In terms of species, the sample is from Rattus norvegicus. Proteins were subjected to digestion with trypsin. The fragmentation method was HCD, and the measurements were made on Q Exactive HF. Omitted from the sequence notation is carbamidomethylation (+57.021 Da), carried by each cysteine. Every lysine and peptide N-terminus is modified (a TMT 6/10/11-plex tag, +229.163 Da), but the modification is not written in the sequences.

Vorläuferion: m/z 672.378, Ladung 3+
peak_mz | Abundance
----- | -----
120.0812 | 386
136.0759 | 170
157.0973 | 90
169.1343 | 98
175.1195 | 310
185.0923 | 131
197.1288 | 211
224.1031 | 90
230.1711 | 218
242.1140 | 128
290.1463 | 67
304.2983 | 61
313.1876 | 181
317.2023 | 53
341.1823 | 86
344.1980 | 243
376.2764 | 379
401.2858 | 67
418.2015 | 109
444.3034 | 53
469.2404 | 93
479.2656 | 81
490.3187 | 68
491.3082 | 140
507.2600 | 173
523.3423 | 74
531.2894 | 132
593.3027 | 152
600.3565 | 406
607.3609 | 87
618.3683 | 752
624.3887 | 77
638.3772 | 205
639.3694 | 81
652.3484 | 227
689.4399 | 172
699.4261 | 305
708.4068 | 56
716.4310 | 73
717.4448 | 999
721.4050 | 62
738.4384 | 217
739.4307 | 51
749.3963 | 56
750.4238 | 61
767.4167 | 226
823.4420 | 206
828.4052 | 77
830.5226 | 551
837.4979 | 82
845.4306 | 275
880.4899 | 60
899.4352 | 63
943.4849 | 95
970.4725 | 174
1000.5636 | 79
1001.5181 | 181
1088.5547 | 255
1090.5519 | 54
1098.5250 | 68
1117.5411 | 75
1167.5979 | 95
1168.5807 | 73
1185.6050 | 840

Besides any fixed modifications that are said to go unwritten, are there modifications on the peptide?
Modifications to report: none.

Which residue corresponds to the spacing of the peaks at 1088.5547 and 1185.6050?
Gap of 97.0503 observed, consistent with residue mass 97.0528 for proline (P).

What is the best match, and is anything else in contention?
STLSVIPSGVQWIQDR - 0.99

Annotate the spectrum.
* 717.4448 = b5+
* 1185.6050 = y10+
* 618.3683 = b4+
* 830.5226 = b6+
* 600.3565 = b4-H2O+
* 175.1195 = y1+
* 699.4261 = b5-H2O+
* 845.4306 = y6+
* 1088.5547 = y9+
* 230.1711 = whole tag
* 1001.5181 = y8+
* 689.4399 = a5+
* 593.3027 = y10++
* 531.2894 = y4+
* 185.0923 = internal PS
* 242.1140 = internal PSG
* 418.2015 = y3+
* 1167.5979 = y10-H2O+
* 469.2404 = internal PSGVQ
* 224.1031 = internal PSG-H2O
* 157.0973 = internal GV
* 341.1823 = internal PSGV
* 828.4052 = y6-NH3+
* 1168.5807 = y10-NH3+
* 290.1463 = y2+
* 317.2023 = b1+